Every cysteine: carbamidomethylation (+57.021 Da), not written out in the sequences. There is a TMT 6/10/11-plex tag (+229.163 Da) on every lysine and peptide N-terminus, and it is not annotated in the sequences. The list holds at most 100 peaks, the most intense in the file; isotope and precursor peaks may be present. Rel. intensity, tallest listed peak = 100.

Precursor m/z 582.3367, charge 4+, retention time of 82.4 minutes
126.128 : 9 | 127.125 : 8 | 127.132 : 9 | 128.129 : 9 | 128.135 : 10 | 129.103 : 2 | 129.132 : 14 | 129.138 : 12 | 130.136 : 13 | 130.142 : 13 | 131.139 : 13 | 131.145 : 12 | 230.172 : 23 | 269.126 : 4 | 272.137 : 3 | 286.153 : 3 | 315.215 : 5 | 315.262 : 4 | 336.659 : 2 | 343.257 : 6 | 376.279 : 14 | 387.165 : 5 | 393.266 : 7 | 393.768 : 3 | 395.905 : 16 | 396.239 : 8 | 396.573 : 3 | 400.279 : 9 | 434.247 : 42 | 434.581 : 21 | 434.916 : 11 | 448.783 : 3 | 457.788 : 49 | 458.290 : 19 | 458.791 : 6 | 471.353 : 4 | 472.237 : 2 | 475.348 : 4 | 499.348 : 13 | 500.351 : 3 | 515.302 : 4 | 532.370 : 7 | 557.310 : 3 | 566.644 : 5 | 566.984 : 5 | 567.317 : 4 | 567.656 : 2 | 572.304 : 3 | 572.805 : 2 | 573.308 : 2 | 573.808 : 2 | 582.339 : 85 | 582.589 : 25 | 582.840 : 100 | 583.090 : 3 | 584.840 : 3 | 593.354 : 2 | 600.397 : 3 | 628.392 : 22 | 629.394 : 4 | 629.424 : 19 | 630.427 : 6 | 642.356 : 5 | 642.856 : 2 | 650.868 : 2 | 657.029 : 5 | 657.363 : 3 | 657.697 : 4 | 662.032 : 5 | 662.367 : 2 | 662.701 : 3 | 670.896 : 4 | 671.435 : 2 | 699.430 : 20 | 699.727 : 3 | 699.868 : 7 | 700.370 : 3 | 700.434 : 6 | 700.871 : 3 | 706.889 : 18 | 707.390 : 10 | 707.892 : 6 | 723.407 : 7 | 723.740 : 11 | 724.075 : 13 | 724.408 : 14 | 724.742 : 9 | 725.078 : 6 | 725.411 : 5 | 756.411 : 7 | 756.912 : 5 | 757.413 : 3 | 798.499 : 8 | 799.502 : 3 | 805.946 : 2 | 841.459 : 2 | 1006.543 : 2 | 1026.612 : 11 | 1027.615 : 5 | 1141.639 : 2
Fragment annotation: 126.128 (tag reporter), 127.125 (tag reporter), 127.132 (tag reporter), 128.129 (tag reporter), 128.135 (tag reporter), 129.132 (tag reporter), 129.138 (tag reporter), 130.136 (tag reporter), 130.142 (tag reporter), 131.139 (tag reporter), 131.145 (tag reporter), 230.172 (intact tag), 272.137 (int. DR), 286.153 (int. ER), 315.215 (y4++), 315.262 (a1), 343.257 (b1), 376.279 (y1), 387.165 (int. DDR), 393.266 (y5++), 393.768 (y5++ isotope), 395.905 (y8+++), 396.239 (y8+++ isotope), 396.573 (y8+++ 2nd isotope), 400.279 (b2), 434.247 (y9+++), 434.581 (y9+++ isotope), 434.916 (y9+++ 2nd isotope), 448.783 (y6-H2O++), 457.788 (y6++), 458.290 (y6++ isotope), 458.791 (y6++ 2nd isotope), 471.353 (a3), 475.348 (y2), 499.348 (b3), 500.351 (b3 isotope), 515.302 (y7++), 532.370 (y3), 566.644 (b13+++), 566.984 (y13+++), 567.317 (y13+++ isotope), 567.656 (y13+++ 2nd isotope), 582.339 (p++++), 582.589 (p++++ isotope), 584.840 (y8-NH3++), 593.354 (y8++), 600.397 (a4), 628.392 (b4), 629.394 (b4 isotope), 629.424 (y4), 630.427 (y4 isotope), 642.356 (y9-NH3++), 642.856 (y9-NH3++ isotope), 650.868 (y9++), 662.032 (y16+++), 662.367 (y16+++ isotope), 662.701 (y16+++ 2nd isotope), 671.435 (a5), 699.430 (b5), 699.868 (y10-NH3++), 700.370 (y10-NH3++ isotope), 700.871 (y10-NH3++ 2nd isotope), 706.889 (b11++), 707.390 (b11++ isotope), 707.892 (b11++ 2nd isotope), 756.411 (y11-NH3++), 756.912 (y11-NH3++ isotope), 757.413 (y11-NH3++ 2nd isotope), 798.499 (b6), 799.502 (b6 isotope), 805.946 (y12-NH3++), 841.459 (y13-NH3++), 1026.612 (b8), 1027.615 (b8 isotope), 1141.639 (b9)
Suggested sequence: LGVEAVLDDRDERPGVK
Probability correct: 99%
PTMs: only the fixed ones; Theoretical neutral mass: 2325.3058 Da; Error: +5.1 ppm; Bonds covered: 15 of 16; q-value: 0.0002; Source protein: Proline--tRNA ligase (proS, B8FR28); Location: 501-517

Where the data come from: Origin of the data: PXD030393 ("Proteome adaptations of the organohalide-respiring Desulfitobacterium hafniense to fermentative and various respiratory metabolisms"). Taxonomy: Desulfitobacterium hafniense DCB-2. Conditions of this sample: strain: DCB-2; material: cells; extract: OFF-Gel peptide fraction; fraction: 02. Digestion of the proteins employed trypsin. MS/MS on Orbitrap Fusion Lumos, fragmentation by HCD.